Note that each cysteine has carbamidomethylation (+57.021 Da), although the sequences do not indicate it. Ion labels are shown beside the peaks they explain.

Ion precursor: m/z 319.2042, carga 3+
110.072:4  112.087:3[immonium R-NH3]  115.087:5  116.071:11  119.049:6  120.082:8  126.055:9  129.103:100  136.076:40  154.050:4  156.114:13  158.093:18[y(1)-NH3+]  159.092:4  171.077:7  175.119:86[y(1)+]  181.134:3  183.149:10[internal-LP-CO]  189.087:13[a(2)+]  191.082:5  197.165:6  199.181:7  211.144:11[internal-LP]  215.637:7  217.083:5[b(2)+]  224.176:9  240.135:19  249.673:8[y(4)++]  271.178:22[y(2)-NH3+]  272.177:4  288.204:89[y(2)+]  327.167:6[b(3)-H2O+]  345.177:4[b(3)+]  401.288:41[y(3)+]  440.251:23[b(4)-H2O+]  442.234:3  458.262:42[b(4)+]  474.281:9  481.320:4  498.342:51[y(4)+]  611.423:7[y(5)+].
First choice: SEKLPLLR (prob. 99%)
PTMs: none
Molecular formula: C43H78N12O12
Theoretical neutral mass: 954.5862 Da
Bond coverage: 6 of 7
Measured neutral mass: 954.591 Da

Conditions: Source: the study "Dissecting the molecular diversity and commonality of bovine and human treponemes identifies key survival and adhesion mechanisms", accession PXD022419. The sample: material: cell pellet. Cleavage enzyme: trypsin. MS used: Q Exactive.